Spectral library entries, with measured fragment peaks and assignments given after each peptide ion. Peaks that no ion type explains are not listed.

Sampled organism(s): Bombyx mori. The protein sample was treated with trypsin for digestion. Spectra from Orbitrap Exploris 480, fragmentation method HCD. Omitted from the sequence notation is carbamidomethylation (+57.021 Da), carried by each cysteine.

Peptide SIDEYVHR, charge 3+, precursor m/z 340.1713
- mz = 110.07 intensity = 16 annotation = H immonium
- mz = 112.09 intensity = 3 annotation = R-NH3 immonium
- mz = 136.08 intensity = 46 annotation = Y immonium
- mz = 156.59 intensity = 4 annotation = y2(2+)
- mz = 158.09 intensity = 3 annotation = y1-NH3
- mz = 173.13 intensity = 100 annotation = a2
- mz = 175.12 intensity = 35 annotation = y1
- mz = 201.12 intensity = 7 annotation = b2
- mz = 217.08 intensity = 30 annotation = int DE-CO
- mz = 237.14 intensity = 3 annotation = int VH
- mz = 245.08 intensity = 20 annotation = int DE
- mz = 287.66 intensity = 5 annotation = y4(2+)
- mz = 294.17 intensity = 3 annotation = y2-H2O
- mz = 295.15 intensity = 6 annotation = y2-NH3
- mz = 312.18 intensity = 32 annotation = y2
- mz = 343.18 intensity = 5 annotation = y5-H2O(2+)
- mz = 394.22 intensity = 2 annotation = y3-NH3
- mz = 408.14 intensity = 4 annotation = int DEY
- mz = 409.69 intensity = 3 annotation = y6(2+)
- mz = 411.25 intensity = 32 annotation = y3
- mz = 557.29 intensity = 3 annotation = y4-NH3
- mz = 574.31 intensity = 38 annotation = y4
- mz = 703.36 intensity = 5 annotation = y5
- mz = 818.39 intensity = 6 annotation = y6
How sure: 0.99

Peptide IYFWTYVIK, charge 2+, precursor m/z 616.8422
- mz = 129.10 intensity = 5 annotation = y1-H2O
- mz = 130.09 intensity = 5 annotation = y1-NH3
- mz = 136.08 intensity = 100 annotation = Y immonium
- mz = 147.11 intensity = 12 annotation = y1
- mz = 159.09 intensity = 10 annotation = W immonium
- mz = 235.14 intensity = 2 annotation = int YV-CO
- mz = 237.13 intensity = 2 annotation = int TY-CO
- mz = 249.16 intensity = 87 annotation = a2
- mz = 260.20 intensity = 13 annotation = y2
- mz = 263.14 intensity = 3 annotation = int YV
- mz = 265.12 intensity = 7 annotation = int TY
- mz = 270.12 intensity = 3 annotation = int WT-H2O
- mz = 277.16 intensity = 29 annotation = b2
- mz = 288.13 intensity = 3 annotation = int WT
- mz = 306.16 intensity = 7 annotation = int FW-CO
- mz = 334.16 intensity = 12 annotation = int FW
- mz = 346.18 intensity = 2 annotation = int TYV-H2O
- mz = 359.27 intensity = 10 annotation = y3
- mz = 364.19 intensity = 10 annotation = int TYV
- mz = 417.20 intensity = 8 annotation = int FWT-H2O
- mz = 433.19 intensity = 6 annotation = int WTY-H2O
- mz = 435.21 intensity = 11 annotation = int FWT
- mz = 451.20 intensity = 7 annotation = int WTY
- mz = 550.27 intensity = 8 annotation = int WTYV
- mz = 623.38 intensity = 18 annotation = y5
- mz = 809.46 intensity = 22 annotation = y6
- mz = 956.53 intensity = 31 annotation = y7
- mz = 1119.59 intensity = 8 annotation = y8
How sure: 0.99

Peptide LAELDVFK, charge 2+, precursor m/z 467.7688
- mz = 102.06 intensity = 7 annotation = E immonium
- mz = 120.08 intensity = 97 annotation = F immonium
- mz = 129.10 intensity = 76 annotation = y1-H2O
- mz = 130.09 intensity = 52 annotation = y1-NH3
- mz = 147.11 intensity = 100 annotation = y1
- mz = 157.13 intensity = 46 annotation = a2
- mz = 185.13 intensity = 27 annotation = b2
- mz = 294.18 intensity = 37 annotation = y2
- mz = 328.19 intensity = 12 annotation = int LDV
- mz = 340.15 intensity = 7 annotation = int ELD-H2O
- mz = 358.16 intensity = 10 annotation = int ELD
- mz = 393.25 intensity = 10 annotation = y3
- mz = 429.20 intensity = 9 annotation = int AELD
- mz = 508.28 intensity = 11 annotation = y4
- mz = 621.36 intensity = 12 annotation = y5
- mz = 641.35 intensity = 11 annotation = b6
- mz = 750.41 intensity = 20 annotation = y6
- mz = 821.45 intensity = 28 annotation = y7
How sure: 0.99

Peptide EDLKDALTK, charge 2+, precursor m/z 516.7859
- mz = 129.10 intensity = 100 annotation = y1-H2O
- mz = 130.09 intensity = 44 annotation = y1-NH3
- mz = 147.11 intensity = 63 annotation = y1
- mz = 217.08 intensity = 9 annotation = a2
- mz = 227.07 intensity = 13 annotation = b2-H2O
- mz = 230.15 intensity = 10 annotation = y2-H2O
- mz = 245.08 intensity = 20 annotation = b2
- mz = 248.16 intensity = 32 annotation = y2
- mz = 394.75 intensity = 16 annotation = y7(2+)
- mz = 432.29 intensity = 11 annotation = y4
- mz = 507.78 intensity = 28 annotation = prec-H2O(2+)
- mz = 547.31 intensity = 29 annotation = y5
- mz = 583.28 intensity = 12 annotation = b5-H2O
- mz = 654.31 intensity = 10 annotation = b6-H2O
- mz = 672.32 intensity = 7 annotation = b6
- mz = 675.41 intensity = 24 annotation = y6
How sure: 0.99

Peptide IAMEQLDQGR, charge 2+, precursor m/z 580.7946
- mz = 157.13 intensity = 70 annotation = a2
- mz = 175.12 intensity = 88 annotation = y1
- mz = 185.13 intensity = 92 annotation = b2
- mz = 475.23 intensity = 42 annotation = y4
- mz = 588.32 intensity = 56 annotation = y5
- mz = 716.37 intensity = 80 annotation = y6
- mz = 845.42 intensity = 82 annotation = y7
- mz = 976.46 intensity = 100 annotation = y8
- mz = 1047.50 intensity = 68 annotation = y9
How sure: 0.99

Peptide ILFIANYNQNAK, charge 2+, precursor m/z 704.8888
- mz = 147.11 intensity = 46 annotation = y1
- mz = 199.18 intensity = 87 annotation = a2
- mz = 201.12 intensity = 15 annotation = y2-NH3
- mz = 227.18 intensity = 100 annotation = b2
- mz = 332.20 intensity = 17 annotation = y3
- mz = 374.25 intensity = 32 annotation = b3
- mz = 574.30 intensity = 21 annotation = y5
- mz = 737.36 intensity = 23 annotation = y6
- mz = 818.45 intensity = 20 annotation = b7-NH3
- mz = 851.41 intensity = 33 annotation = y7
- mz = 905.42 intensity = 13 annotation = y8-NH3
- mz = 922.45 intensity = 81 annotation = y8
- mz = 1035.53 intensity = 34 annotation = y9
- mz = 1182.60 intensity = 29 annotation = y10
How sure: 0.99